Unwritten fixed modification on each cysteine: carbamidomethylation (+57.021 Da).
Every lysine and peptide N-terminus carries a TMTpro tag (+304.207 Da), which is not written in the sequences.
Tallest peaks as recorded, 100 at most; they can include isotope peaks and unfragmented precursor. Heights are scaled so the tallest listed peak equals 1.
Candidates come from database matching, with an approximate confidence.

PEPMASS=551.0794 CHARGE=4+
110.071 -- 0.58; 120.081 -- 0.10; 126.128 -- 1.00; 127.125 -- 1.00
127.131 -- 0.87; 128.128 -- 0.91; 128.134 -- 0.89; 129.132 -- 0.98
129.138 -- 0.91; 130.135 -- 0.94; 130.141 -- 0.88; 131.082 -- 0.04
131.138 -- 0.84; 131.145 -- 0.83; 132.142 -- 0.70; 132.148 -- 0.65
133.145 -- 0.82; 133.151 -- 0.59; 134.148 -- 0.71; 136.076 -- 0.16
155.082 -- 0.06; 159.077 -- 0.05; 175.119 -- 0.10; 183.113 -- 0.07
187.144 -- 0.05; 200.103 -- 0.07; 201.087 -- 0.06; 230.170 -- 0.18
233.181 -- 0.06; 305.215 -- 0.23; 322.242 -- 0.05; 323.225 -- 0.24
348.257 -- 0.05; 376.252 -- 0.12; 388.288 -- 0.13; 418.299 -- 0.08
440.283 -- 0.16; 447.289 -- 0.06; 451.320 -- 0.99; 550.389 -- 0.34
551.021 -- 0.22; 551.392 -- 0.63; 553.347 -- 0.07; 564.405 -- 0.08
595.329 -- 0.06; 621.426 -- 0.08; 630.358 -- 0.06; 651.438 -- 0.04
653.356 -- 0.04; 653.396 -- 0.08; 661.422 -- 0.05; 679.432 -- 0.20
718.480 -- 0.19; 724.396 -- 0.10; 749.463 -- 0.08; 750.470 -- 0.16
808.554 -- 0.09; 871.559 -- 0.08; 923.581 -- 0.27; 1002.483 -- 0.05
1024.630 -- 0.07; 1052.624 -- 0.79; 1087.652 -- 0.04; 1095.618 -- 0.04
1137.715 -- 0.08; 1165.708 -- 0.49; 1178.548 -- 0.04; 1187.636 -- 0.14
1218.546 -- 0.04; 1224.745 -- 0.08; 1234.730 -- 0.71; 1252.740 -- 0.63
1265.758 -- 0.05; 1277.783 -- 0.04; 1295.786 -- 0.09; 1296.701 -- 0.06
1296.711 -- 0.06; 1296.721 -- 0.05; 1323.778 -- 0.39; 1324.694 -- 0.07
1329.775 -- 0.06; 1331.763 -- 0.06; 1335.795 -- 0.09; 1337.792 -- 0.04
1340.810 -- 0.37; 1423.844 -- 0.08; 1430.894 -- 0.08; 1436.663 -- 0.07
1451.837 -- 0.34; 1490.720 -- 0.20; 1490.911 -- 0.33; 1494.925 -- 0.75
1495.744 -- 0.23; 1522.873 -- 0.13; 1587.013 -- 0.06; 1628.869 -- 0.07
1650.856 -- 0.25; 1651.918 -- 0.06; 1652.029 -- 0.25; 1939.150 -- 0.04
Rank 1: AKDELSAQAEVK, firm, 99%
Modified residues: only the fixed ones | Elemental formula: C78[13C]21H168N18[15N]6O30 | Intensity explained: 72% | Bonds covered: 11 of 11 | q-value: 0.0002 | Observed mass: 2200.288 Da
Peaks accounted for: [(126.128, "reporter"), (127.125, "reporter"), (451.320, "y(1)"), (129.132, "reporter"), (130.135, "reporter"), (128.128, "reporter"), (129.138, "reporter"), (128.134, "reporter"), (130.141, "reporter"), (127.131, "reporter"), (131.138, "reporter"), (131.145, "reporter"), (133.145, "reporter"), (1052.624, "b(4)"), (1234.730, "b(6)-H2O"), (134.148, "reporter"), (132.142, "reporter"), (132.148, "reporter"), (1252.740, "b(6)"), (133.151, "reporter"), (1165.708, "b(5)"), (1323.778, "b(7)"), (1451.837, "b(8)"), (923.581, "b(3)"), (305.215, "whole tag"), (679.432, "y(3)"), (750.470, "y(4)"), (1522.873, "b(9)"), (376.252, "b(1)"), (1295.786, "a(7)"), (808.554, "b(2)"), (1137.715, "a(5)"), (1423.844, "a(8)"), (1224.745, "a(6)"), (200.103, "int AQ"), (1024.630, "a(4)"), (201.087, "int AE"), (1651.918, "b(10)"), (159.077, "int SA"), (661.422, "y(3)-H2O"), (348.257, "a(1)"), (131.082, "int SA-CO")]

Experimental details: Material from Rattus norvegicus was analysed. Conditions of this sample: material: hippocampus; time: young adult (8 weeks old at start); tmt mix: ethanol gavage and water gavage rats; fraction: 2. Proteins were proteolysed with trypsin. Note that the instrument was Q Exactive HF.